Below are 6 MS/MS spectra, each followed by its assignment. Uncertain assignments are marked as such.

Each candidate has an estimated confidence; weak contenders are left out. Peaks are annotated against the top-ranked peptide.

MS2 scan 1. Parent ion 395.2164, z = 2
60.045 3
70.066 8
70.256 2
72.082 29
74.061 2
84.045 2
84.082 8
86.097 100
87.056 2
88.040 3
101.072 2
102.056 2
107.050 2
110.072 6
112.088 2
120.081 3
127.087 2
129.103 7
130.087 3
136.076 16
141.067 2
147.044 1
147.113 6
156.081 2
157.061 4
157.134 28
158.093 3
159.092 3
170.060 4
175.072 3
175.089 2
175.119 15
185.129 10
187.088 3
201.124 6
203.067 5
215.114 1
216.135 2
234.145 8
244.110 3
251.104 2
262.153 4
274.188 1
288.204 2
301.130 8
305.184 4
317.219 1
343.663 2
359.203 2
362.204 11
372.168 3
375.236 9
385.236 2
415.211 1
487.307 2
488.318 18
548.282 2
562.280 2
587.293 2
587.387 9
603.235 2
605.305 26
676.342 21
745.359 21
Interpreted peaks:
60.045  imm S
84.082  imm K-NH3
86.097  imm L/I
129.103  y1-H2O
130.087  y1-NH3
147.113  y1
157.134  a2
159.092  imm W
185.129  b2
216.135  y2-H2O
234.145  y2
244.110  GW internal
301.130  GWG internal
305.184  y3
362.204  y4
372.168  AGWG internal
548.282  y5
587.293  y6-H2O
605.305  y6
676.342  y7
Top hit: LAGWGASK 98%
Theoretical neutral mass: 788.4181 Da

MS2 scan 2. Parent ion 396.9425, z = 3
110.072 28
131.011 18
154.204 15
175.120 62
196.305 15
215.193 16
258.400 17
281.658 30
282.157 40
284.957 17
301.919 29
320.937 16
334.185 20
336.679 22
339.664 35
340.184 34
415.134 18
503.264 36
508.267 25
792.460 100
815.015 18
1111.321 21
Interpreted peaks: no ion series assigned
Top hit: no reliable match

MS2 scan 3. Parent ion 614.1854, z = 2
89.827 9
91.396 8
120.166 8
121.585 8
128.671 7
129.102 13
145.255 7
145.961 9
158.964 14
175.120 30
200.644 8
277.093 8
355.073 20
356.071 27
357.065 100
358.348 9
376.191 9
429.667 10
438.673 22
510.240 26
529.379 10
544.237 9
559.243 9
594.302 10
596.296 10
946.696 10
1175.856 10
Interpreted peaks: no ion series assigned
Top hit: not identified

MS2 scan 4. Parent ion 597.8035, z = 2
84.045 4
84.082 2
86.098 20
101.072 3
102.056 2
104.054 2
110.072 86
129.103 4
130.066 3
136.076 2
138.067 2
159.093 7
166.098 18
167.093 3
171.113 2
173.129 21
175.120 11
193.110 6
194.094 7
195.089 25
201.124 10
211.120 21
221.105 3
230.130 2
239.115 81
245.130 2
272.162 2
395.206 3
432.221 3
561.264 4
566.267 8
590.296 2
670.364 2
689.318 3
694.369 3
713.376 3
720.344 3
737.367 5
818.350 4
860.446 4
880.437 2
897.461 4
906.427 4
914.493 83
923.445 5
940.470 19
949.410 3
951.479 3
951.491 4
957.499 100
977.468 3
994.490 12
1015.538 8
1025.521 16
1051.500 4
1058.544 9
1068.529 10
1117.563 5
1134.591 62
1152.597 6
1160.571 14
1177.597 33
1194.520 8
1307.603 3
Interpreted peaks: no ion series assigned
Top hit: not identified

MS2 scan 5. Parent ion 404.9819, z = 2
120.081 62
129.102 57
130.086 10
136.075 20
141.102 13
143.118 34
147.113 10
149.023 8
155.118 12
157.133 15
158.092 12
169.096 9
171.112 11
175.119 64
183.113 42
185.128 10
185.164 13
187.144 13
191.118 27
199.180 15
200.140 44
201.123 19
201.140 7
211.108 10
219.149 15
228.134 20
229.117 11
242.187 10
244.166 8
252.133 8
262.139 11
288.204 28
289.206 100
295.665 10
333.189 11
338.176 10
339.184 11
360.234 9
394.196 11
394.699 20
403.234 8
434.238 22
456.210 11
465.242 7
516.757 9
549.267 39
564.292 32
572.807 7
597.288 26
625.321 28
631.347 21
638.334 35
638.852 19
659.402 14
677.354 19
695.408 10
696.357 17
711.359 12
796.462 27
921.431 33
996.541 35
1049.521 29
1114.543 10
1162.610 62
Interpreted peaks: no ion series assigned
Top hit: none found

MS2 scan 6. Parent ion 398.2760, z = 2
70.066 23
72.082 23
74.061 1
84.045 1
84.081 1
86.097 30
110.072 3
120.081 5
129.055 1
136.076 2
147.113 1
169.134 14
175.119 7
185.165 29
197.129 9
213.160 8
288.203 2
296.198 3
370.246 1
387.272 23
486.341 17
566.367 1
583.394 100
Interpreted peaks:
70.066  imm P
72.082  imm V
86.097  imm L/I
169.134  PV-CO internal
175.119  y1
185.165  a2
197.129  PV internal
213.160  b2
288.203  y2
296.198  PVV internal
370.246  y3-NH3
387.272  y3
486.341  y4
566.367  y5-NH3
583.394  y5
Top hit: VLPVVIR 90%
Theoretical neutral mass: 794.5378 Da

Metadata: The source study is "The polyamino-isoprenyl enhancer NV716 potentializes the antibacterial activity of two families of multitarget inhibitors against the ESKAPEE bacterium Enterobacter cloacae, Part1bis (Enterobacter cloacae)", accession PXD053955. The sample originates from Enterobacter cloacae. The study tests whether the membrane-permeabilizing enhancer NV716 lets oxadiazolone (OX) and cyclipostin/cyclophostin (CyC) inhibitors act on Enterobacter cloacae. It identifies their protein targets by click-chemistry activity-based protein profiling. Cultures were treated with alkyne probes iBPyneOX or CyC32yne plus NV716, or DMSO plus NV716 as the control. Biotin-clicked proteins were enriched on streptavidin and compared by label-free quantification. The peptides result from digestion with trypsin. For these measurements the instrument was Q Exactive Plus. Fragments with a clear isotope pattern were recalculated as singly charged ions.